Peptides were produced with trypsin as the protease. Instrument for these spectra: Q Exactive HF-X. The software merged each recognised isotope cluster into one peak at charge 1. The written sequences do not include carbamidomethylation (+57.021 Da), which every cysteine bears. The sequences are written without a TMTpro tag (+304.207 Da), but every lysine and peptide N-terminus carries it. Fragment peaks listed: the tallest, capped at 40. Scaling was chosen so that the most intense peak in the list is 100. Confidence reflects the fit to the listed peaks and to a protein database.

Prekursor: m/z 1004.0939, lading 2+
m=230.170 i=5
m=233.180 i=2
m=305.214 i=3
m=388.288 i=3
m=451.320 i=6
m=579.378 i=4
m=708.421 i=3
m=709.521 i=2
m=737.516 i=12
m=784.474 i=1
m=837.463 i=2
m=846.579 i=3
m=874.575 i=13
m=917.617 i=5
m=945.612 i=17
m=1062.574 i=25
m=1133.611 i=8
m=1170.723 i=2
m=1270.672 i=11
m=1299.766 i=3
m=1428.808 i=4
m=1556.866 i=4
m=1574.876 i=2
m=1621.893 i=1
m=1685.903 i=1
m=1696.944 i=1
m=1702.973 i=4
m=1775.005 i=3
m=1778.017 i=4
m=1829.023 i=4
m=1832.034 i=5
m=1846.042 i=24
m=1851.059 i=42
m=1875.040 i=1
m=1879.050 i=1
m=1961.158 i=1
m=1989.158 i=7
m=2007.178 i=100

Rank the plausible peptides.
#1 KHAPQEEQK | 99%

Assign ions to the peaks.
305.214  cleaved tag
451.320  y1
579.378  y2
708.421  y3
709.521  a1
737.516  b1
837.463  y4
846.579  a2
874.575  b2
917.617  a3
945.612  b3
1062.574  y6
1133.611  y7
1170.723  b5
1270.672  y8
1299.766  b6
1428.808  b7
1556.866  b8
2007.178  prec

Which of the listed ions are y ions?
y1, y2, y3, y4, y6, y7 and y8.

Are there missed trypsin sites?
It contains 1, located after K1.